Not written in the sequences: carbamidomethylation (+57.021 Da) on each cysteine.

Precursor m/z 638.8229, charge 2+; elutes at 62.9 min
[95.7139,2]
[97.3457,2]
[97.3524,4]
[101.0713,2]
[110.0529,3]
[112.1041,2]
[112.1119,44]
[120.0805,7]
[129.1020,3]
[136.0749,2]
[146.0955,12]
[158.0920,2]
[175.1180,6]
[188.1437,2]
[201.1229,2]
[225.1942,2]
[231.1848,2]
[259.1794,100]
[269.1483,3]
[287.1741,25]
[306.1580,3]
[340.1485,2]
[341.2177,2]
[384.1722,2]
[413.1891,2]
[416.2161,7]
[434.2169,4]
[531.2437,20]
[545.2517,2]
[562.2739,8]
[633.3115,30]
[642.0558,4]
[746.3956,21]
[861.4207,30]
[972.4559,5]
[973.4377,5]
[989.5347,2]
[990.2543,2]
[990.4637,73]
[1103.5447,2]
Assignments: imm Q at 101.07, imm F at 120.08, a1 at 146.10, y1-NH3 at 158.09, y1 at 175.12, a2 at 259.18, b2 at 287.17, y2 at 306.16, b3 at 416.22, y3 at 434.22, b4 at 531.24, y4-NH3 at 545.25, y4 at 562.27, y5 at 633.31, y6 at 746.40, y7 at 861.42, y8-H2O at 972.46, y8-NH3 at 973.44, y8 at 990.46, y9 at 1103.54
Top hit: (+26.02)-FLEDIAQQMR
Match probability: 85%
PTMs: an acetaldehyde adduct on the N-terminus | Monoisotopic mass: 1275.6282 Da | Intensity explained: 80% | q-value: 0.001 | Residues the ladder does not order: none

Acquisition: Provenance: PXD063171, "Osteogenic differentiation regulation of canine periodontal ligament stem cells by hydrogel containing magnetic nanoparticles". Sample organism: Canis lupus lupus. Recorded for this sample: material: periodontal ligament stem cells. Proteins were subjected to digestion with trypsin. The instrument in this experiment was Q Exactive.